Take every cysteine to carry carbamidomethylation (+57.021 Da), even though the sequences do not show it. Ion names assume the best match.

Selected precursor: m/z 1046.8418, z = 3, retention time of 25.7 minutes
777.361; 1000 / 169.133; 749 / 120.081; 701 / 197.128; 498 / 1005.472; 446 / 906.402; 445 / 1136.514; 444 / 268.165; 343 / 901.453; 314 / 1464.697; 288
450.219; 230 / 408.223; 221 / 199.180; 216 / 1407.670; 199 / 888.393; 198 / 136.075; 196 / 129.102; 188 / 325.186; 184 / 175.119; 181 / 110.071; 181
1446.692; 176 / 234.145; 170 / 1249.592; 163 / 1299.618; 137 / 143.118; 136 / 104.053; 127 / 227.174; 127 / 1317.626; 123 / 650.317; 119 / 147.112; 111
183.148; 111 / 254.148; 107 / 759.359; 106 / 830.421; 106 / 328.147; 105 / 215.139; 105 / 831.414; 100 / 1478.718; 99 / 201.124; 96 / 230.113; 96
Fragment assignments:
147.112 → y(1)
234.145 → y(2)
450.219 → y(4)
777.361 → y(7)
906.402 → y(8)
1005.472 → y(9)
1136.514 → y(10)
1249.592 → y(11)
1407.670 → y(13)
1478.718 → y(14)
227.174 → b(2)
830.421 → b(7)
901.453 → b(8)
1317.626 → b(12)
1464.697 → b(13)
129.102 → y(1)-H2O
759.359 → y(7)-H2O
888.393 → y(8)-H2O
1299.618 → b(12)-H2O
650.317 → b(12)-H2O^2
1446.692 → b(13)-H2O
199.180 → a(2)
169.133 → int(PV-CO)
197.128 → int(PV)
215.139 → int(TL)
230.113 → int(AGT)
268.165 → int(PVA)
325.186 → int(PVAG)
104.053 → imm(M)
110.071 → imm(H)
120.081 → imm(F)
Matches:
  LIDFGFHAPTMSFPVAGTLMVEPTESESK (prob. 99%)
Modified residues: none
Chemical formula: C142H216N32O44S2
Monoisotopic mass: 3137.5090 Da
Share of listed intensity explained: 87%
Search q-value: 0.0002
Measured neutral mass: 3137.504 Da

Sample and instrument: Peptides were generated by digestion with trypsin. Recorded with HCD fragmentation (instrument: Q Exactive HF).